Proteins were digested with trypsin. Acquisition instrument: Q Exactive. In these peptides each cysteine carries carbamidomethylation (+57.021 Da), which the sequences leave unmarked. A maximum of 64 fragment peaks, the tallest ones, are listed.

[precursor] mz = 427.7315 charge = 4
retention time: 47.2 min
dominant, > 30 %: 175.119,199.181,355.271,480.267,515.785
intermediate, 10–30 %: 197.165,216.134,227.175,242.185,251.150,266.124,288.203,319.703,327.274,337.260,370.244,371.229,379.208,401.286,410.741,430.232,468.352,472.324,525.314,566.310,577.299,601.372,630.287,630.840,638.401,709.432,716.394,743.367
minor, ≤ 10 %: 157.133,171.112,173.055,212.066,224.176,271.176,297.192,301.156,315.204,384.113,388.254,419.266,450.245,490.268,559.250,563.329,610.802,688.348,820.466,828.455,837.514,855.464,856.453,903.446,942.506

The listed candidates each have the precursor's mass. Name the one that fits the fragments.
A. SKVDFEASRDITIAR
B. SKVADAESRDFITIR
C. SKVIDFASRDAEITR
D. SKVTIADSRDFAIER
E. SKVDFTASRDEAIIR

SKVDFTASRDEAIIR, candidate E. The b and y ions that match come to 6 for A, 4 for B, 3 for C, 3 for D and 13 for E.

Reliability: almost certain
Assigned peaks:
- 175.12: y1
- 288.20: y2
- 401.29: y3
- 472.32: y4
- 601.37: y5
- 716.39: y6
- 480.27: y8 2+
- 515.79: y9 2+
- 566.31: y10 2+
- 216.13: b2
- 315.20: b3
- 430.23: b4
- 577.30: b5
- 271.18: y2-NH3
- 855.46: y7-NH3
- 942.51: y8-NH3
- 630.84: y11-H2O 2+
- 688.35: y12-H2O 2+
- 297.19: b3-H2O
- 199.18: internal-II-CO
- 227.18: internal-II
- 490.27: internal-KVDF
Probably co-isolated: KLILGDNNQALHQLK (4+), giving b2 242.19, b3 355.27, y3 388.25, b4 468.35, y4 525.31, y5 638.40, y6 709.43